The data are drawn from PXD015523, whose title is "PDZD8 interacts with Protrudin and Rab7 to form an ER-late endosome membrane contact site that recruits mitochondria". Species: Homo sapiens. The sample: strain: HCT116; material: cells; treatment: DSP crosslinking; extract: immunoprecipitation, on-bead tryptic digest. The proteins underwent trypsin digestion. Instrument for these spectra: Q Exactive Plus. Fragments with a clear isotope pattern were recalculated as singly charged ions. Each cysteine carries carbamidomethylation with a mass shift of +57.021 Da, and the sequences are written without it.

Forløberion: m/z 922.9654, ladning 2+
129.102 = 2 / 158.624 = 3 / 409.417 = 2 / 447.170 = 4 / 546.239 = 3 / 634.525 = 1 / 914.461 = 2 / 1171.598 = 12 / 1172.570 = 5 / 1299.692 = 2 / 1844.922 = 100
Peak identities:
1171.598  y11
1299.692  y12
447.170  b4
546.239  b5
129.102  y1-H2O
914.461  prec-NH3++
1844.922  prec
Candidate sequences:
1) STEEVKPIDENLGQTGK, low, 60%
Measured neutral mass: 1843.916 Da